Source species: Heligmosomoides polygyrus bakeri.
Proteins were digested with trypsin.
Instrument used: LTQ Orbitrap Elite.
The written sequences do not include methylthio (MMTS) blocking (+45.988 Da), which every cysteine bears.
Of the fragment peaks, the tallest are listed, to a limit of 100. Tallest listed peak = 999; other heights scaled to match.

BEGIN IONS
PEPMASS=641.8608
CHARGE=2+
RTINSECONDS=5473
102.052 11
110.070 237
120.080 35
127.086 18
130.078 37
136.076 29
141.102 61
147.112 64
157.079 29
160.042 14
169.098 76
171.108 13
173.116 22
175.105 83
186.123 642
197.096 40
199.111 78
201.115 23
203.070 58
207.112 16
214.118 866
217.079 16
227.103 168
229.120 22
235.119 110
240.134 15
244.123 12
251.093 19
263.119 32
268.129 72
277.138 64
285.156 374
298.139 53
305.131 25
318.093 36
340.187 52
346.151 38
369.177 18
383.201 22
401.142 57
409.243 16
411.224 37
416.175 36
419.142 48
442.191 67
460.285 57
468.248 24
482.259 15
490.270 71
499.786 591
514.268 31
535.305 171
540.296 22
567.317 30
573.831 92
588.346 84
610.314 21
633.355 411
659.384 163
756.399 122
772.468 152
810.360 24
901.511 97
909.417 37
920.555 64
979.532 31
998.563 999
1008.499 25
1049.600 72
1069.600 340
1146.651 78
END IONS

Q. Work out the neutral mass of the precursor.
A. 1281.707 Da [(m/z − 1.00728) × 2].

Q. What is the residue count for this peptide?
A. It contains 12 residues.

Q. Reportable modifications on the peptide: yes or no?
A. No modification to report.

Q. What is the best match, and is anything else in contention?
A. NVAPELAQALTR
How sure: confident

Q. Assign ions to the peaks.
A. {"y9": 998.563, "b2": 214.118, "a2": 186.123, "y9++": 499.786, "b3": 285.156, "y10": 1069.600, "y10++": 535.305, "internal PE": 227.103, "y6": 659.384, "y7": 772.468, "y8": 901.511, "y5": 588.346, "internal AP": 169.098, "b3-NH3": 268.129, "internal AP-CO": 141.102, "y4": 460.285, "internal APE": 298.139, "internal PEL": 340.187, "internal APEL": 411.224}

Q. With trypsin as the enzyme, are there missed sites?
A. None.

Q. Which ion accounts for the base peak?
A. m/z 998.563 is due to y9, that is, the last 9 residues (PELAQALTR), charge 1+.

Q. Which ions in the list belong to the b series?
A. b2 and b3.